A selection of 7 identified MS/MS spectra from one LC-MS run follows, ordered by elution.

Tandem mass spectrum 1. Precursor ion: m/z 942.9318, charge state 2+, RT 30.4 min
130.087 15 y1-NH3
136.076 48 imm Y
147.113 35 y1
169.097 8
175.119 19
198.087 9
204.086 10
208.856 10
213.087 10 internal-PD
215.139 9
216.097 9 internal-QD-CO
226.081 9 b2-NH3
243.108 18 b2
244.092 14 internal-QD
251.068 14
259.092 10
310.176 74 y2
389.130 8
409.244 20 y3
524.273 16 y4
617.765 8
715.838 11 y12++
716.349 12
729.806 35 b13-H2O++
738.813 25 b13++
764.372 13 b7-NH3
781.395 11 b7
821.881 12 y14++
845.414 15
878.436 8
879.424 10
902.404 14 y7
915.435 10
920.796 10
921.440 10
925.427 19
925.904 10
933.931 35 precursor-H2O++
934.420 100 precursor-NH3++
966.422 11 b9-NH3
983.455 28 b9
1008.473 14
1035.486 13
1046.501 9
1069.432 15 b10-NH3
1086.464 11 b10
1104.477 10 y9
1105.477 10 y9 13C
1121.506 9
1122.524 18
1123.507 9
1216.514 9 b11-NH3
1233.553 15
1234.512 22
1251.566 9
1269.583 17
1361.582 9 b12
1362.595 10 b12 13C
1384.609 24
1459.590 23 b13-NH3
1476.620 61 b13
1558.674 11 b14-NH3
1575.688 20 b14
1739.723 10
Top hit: QNPDRGISDCFQDVYK - very likely

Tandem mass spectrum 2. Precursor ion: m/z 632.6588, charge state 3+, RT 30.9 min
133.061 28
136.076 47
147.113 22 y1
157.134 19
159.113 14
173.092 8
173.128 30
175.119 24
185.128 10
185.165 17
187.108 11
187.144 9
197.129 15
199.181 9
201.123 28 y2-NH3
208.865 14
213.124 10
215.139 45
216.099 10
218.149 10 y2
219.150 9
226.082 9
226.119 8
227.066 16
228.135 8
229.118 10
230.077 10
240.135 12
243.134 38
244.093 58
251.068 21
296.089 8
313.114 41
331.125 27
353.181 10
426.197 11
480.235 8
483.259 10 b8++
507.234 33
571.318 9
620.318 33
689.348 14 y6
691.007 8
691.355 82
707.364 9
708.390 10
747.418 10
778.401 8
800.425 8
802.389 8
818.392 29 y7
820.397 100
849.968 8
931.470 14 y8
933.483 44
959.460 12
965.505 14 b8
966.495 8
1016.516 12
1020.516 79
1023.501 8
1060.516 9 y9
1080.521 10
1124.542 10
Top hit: KLTHDLQEIEDQLDAK - very likely
PTMs: none
Cleavages seen: 6 of 15
Residues the ladder does not order: K1-Q7, D11-D14

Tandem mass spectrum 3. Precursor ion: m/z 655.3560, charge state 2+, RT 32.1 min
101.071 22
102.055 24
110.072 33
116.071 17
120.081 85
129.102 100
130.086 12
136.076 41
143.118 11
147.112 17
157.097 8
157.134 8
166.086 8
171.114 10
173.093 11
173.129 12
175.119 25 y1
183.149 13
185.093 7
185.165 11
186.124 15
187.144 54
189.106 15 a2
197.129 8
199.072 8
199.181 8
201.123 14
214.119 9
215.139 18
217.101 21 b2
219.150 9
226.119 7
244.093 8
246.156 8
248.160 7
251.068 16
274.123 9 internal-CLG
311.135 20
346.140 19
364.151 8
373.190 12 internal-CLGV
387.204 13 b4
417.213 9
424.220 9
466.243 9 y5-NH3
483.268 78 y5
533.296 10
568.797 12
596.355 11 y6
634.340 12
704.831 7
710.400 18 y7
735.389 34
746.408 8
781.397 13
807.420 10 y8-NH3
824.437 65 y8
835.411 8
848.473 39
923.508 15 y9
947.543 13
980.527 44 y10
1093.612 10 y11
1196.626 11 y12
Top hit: ICLGVNNLPGGPR - very likely

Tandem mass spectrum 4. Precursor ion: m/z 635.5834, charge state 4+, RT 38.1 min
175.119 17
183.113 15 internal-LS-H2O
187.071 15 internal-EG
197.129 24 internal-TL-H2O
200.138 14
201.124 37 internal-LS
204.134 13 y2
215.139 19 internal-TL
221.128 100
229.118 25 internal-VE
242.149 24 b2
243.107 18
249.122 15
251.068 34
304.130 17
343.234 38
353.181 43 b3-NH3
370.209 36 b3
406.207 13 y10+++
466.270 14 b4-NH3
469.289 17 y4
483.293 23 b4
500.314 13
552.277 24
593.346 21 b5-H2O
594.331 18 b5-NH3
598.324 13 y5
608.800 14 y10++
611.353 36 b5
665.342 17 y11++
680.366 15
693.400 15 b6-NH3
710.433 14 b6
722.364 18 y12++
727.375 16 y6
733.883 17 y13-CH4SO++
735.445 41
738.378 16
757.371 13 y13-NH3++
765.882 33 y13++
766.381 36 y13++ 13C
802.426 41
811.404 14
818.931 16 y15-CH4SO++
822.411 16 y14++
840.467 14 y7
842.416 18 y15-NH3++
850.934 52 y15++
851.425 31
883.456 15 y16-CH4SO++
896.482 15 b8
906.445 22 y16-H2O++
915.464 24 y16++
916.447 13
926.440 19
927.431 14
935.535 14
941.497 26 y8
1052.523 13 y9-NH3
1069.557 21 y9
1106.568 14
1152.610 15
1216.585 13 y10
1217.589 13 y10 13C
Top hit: QLQLQVEGLSNLM[+15.9949]QTLEEHKGK - near certain
PTMs: oxidation on M13
Cleavages seen: 18 of 21
Residues the ladder does not order: Q1-L2, H19-K20, G21-K22

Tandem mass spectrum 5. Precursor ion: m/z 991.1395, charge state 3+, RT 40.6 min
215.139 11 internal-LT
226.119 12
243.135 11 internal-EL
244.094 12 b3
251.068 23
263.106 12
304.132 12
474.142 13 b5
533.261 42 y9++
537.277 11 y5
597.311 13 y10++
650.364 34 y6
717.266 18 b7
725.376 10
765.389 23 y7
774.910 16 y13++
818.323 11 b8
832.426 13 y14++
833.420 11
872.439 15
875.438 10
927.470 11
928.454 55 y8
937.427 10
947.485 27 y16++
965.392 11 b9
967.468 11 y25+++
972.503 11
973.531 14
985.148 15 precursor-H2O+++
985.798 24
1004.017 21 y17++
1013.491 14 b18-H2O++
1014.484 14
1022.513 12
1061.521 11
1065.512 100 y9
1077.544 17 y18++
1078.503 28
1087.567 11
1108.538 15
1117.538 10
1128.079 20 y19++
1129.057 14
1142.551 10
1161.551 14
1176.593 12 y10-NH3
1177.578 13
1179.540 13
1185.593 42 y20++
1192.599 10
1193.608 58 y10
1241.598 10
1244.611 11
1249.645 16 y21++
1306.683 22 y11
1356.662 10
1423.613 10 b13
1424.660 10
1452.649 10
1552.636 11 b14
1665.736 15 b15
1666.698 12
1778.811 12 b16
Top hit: AGDDDKDTFLTEDELIKHYDIFAGSR - near certain
PTMs: none
Cleavages seen: 18 of 25
Residues the ladder does not order: G2-D3, T11-E12, F22-R26

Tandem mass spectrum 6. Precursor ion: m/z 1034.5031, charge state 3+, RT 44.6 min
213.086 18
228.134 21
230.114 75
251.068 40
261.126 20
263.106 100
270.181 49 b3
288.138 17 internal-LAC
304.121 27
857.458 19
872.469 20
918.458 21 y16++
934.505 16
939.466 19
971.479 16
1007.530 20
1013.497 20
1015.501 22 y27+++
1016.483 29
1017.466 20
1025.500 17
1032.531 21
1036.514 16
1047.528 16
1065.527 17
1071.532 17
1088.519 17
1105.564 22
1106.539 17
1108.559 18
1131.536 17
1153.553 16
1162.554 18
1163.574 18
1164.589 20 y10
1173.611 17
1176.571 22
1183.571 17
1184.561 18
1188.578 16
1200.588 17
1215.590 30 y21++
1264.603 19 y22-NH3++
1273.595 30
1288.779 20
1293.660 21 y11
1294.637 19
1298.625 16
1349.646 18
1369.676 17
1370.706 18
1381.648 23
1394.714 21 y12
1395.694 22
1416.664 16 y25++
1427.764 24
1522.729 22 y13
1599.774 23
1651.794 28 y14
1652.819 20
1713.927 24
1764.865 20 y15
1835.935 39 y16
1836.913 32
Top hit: GVLACLDGYM[+15.9949]NIALEQTEEYANGQLKNK - very likely

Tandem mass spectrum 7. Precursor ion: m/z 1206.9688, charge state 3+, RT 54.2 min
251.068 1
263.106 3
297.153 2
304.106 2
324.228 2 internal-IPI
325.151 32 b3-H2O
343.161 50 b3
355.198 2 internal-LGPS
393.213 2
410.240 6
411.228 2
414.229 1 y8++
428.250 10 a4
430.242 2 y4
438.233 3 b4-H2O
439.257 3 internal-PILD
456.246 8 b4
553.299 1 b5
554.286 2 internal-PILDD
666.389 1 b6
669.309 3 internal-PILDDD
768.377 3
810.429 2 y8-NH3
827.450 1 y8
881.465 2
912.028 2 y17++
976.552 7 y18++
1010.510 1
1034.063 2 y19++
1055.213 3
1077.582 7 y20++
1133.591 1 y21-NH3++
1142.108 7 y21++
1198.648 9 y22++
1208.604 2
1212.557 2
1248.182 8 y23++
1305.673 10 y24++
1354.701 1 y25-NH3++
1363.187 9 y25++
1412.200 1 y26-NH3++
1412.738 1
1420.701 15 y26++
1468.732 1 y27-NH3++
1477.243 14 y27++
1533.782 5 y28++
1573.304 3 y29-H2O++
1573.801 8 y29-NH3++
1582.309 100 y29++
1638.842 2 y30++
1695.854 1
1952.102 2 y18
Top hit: EVNIPILDDDVIESDESIQLSLQLLGPSRPSAR - near certain
PTMs: none
Cleavages seen: 16 of 32
Residues the ladder does not order: E1-N3, S17-L25, G26-R29, P30-R33

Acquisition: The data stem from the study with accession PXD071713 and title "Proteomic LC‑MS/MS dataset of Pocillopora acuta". The sample material stems from Pocillopora acuta. Recorded for this sample: material: whole larvae (pool of 10); time: planula larva. Protein digestion was performed with trypsin. Spectra were recorded on Q Exactive HF using HCD fragmentation.